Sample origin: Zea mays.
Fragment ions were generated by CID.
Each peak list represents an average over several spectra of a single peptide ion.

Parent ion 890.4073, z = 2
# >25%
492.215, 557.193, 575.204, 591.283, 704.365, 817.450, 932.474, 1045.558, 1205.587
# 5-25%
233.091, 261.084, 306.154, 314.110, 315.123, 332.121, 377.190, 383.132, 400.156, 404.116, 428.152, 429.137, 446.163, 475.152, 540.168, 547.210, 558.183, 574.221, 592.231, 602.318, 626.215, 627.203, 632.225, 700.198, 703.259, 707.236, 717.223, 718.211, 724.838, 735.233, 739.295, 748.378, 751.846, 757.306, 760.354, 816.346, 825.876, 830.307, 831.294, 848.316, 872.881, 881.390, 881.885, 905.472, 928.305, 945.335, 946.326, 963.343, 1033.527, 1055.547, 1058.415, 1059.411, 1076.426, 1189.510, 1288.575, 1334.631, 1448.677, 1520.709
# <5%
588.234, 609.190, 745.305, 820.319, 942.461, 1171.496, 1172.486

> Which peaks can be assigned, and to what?
306.154 → y2
377.190 → y3
492.215 → y4
591.283 → y5
704.365 → y6
817.450 → y7
932.474 → y8
1045.558 → y9
1205.587 → y10
1334.631 → y11
1448.677 → y12
724.838 → y12++
760.354 → y13++
825.876 → y14++
261.084 → b2
332.121 → b3
446.163 → b4
575.204 → b5
735.233 → b6
848.316 → b7
963.343 → b8
1076.426 → b9
1189.510 → b10
1288.575 → b11
751.846 → y13-NH3++
314.110 → b3-H2O
428.152 → b4-H2O
429.137 → b4-NH3
557.193 → b5-H2O
558.183 → b5-NH3
717.223 → b6-H2O
718.211 → b6-NH3
830.307 → b7-H2O
831.294 → b7-NH3
945.335 → b8-H2O
946.326 → b8-NH3
1058.415 → b9-H2O
1171.496 → b10-H2O
1172.486 → b10-NH3
233.091 → a2
547.210 → a5
707.236 → a6
820.319 → a7
881.390 → precursor-H2O++
881.885 → precursor-NH3++
315.123 → internal ANE
404.116 → internal NEC(cam)
475.152 → internal ANEC(cam)

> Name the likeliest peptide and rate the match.
EMANEC(cam)IDLLVDAMR
ID confidence: confident, 99%
Other contenders: -